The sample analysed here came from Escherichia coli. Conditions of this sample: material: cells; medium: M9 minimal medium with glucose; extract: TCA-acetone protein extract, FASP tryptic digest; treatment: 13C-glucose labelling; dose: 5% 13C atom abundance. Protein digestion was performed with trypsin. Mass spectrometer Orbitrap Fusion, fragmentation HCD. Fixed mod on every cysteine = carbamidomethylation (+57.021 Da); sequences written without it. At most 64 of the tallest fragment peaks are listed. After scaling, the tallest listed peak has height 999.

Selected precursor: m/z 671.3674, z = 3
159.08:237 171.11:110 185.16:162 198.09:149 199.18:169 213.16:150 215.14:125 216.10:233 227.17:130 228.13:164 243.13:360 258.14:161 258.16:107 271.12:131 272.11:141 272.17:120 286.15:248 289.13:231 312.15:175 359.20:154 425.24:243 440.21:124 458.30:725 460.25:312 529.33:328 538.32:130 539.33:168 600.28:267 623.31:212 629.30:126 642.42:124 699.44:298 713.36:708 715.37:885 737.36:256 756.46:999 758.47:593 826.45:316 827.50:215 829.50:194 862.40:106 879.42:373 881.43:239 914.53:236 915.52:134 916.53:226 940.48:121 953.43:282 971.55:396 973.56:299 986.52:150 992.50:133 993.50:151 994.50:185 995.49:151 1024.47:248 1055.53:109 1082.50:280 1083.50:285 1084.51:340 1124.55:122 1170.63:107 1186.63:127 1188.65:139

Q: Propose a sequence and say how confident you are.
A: CKPDVIINTGSAGGLAPTLK [99%]

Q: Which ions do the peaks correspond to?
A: 198.09 (int(GSA-H2O)); 216.10 (int(GSA)); 228.13 (int(GGL)); 271.12 (b2-H2O+); 272.11 (b2-NH3+); 289.13 (b2+); 312.15 (int(PDV)); 425.24 (int(PDVI)); 458.30 (y4+); 529.33 (y5+); 538.32 (int(PDVII)); 600.28 (b5+); 642.42 (y6+); 699.44 (y7+); 713.36 (b6+); 756.46 (y8+); 826.45 (b7+); 827.50 (y9+); 914.53 (y10+); 940.48 (b8+); 971.55 (y11+); 1186.63 (y13+)

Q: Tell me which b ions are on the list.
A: b2, b5, b6, b7 and b8.